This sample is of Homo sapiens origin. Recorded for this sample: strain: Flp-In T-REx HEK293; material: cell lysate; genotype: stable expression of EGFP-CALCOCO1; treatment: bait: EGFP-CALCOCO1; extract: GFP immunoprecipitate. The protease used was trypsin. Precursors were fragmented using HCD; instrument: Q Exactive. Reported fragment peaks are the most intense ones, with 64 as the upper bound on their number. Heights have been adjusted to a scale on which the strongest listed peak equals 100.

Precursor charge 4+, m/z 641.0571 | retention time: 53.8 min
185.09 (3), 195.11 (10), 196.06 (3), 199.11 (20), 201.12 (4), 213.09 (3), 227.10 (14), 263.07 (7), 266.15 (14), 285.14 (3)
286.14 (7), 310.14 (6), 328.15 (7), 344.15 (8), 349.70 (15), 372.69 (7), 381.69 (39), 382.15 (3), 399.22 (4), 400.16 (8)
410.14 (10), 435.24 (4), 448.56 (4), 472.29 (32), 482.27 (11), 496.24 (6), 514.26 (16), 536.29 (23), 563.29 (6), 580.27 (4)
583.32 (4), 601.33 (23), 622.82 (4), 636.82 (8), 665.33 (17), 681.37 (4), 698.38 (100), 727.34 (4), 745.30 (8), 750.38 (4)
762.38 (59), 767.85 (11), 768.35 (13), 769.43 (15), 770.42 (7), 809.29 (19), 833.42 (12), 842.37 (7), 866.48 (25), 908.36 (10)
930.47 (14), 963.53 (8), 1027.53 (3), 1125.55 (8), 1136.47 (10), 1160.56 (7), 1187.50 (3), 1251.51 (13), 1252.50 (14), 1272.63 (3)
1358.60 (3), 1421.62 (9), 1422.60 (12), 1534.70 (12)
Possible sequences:
1. LGIDDLVHFDFM[Oxidation]DPPAPETLM[Oxidation]R | good, 90%
Modified residues: oxidation on M12 and oxidation on M21
Formula: C114H173N27O36S2
Monoisotopic mass: 2560.1978 Da
Precursor error: +0.6 ppm
Bonds covered: 10 of 21
Protein's organism: Homo sapiens
Residues the ladder does not order: L1-D4, D5-D10, M12-D13, L20-R22
Peaks accounted for:
185.09 (3) "unknown", 195.11 (10) "unknown", 196.06 (3) "unknown", 199.11 (20) "unknown", 201.12 (4) "unknown", 213.09 (3) "unknown", 227.10 (14) "unknown", 263.07 (7) "unknown", 266.15 (14) "int. PPA", 285.14 (3) "unknown"
286.14 (7) "int. GID", 310.14 (6) "int. DPP", 328.15 (7) "int. PET", 344.15 (8) "int. IDD", 349.70 (15) "y6-CH4SO^2", 372.69 (7) "y6-H2O^2", 381.69 (39) "y6^2", 382.15 (3) "unknown", 399.22 (4) "b4", 400.16 (8) "int. HFD"
410.14 (10) "int. DFM[Oxidation]", 435.24 (4) "y3", 448.56 (4) "unknown", 472.29 (32) "y4-CH4SO", 482.27 (11) "y9-CH4SO^2", 496.24 (6) "b5-H2O", 514.26 (16) "y9^2", 536.29 (23) "y4", 563.29 (6) "b10^2", 580.27 (4) "unknown"
583.32 (4) "unknown", 601.33 (23) "y5-CH4SO", 622.82 (4) "unknown", 636.82 (8) "b11^2", 665.33 (17) "y5", 681.37 (4) "unknown", 698.38 (100) "y6-CH4SO", 727.34 (4) "unknown", 745.30 (8) "unknown", 750.38 (4) "unknown"
762.38 (59) "y6", 767.85 (11) "b13^2", 768.35 (13) "b13^2 iso1", 769.43 (15) "unknown", 770.42 (7) "unknown", 809.29 (19) "unknown", 833.42 (12) "y7", 842.37 (7) "unknown", 866.48 (25) "unknown", 908.36 (10) "unknown"
930.47 (14) "y8", 963.53 (8) "y9-CH4SO", 1027.53 (3) "y9", 1125.55 (8) "b10", 1136.47 (10) "unknown", 1160.56 (7) "unknown", 1187.50 (3) "unknown", 1251.51 (13) "unknown", 1252.50 (14) "unknown", 1272.63 (3) "b11"
1358.60 (3) "unknown", 1421.62 (9) "unknown", 1422.60 (12) "unknown", 1534.70 (12) "b13"